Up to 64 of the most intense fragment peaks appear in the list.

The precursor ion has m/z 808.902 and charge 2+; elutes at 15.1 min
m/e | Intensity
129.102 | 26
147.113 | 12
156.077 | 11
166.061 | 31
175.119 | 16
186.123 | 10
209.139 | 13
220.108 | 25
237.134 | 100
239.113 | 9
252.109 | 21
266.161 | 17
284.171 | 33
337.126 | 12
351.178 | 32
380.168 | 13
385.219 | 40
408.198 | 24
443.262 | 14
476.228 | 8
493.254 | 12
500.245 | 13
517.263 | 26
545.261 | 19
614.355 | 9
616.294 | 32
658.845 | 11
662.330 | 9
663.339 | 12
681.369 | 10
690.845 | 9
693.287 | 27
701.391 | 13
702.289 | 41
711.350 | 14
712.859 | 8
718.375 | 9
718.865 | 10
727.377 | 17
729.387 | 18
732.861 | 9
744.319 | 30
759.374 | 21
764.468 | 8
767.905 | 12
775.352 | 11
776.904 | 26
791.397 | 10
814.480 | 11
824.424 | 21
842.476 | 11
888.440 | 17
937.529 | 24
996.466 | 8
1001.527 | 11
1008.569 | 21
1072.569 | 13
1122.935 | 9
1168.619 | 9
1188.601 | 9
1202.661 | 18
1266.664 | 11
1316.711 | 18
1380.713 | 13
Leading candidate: VHNGHALLM[+15.9949]QDTHK
Estimated confidence: 99%
Modifications: oxidation on M9 | Backbone bonds with an ion: 12 of 13 | Organism: Homo sapiens | Precursor neutral mass: 1615.789 Da
Annotated peaks: y1-18 129.102 | y1 147.113 | a2 209.139 | b2 237.134 | y2-18 266.161 | y2 284.171 | b3 351.178 | int(NGHA) 380.168 | y3 385.219 | b4 408.198 | y4 500.245 | a5 517.263 | b5 545.261 | b6 616.294 | y12-64(2+) 658.845 | y12(2+) 690.845 | b7 729.387 | y13(2+) 759.374 | y6 775.352 | parent-64(2+) 776.904 | y7-64 824.424 | b8 842.476 | y7 888.440 | y8 1001.527

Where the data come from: The sample under study is from Homo sapiens. Experimental condition: clinical group: histologically normal; time: fetal; material: gut; extract: basic reversed-phase peptide fractionation; method: basic reversed-phase fractionation, LTQ Orbitrap Elite; fraction: 10. MS2 fragmentation method: HCD.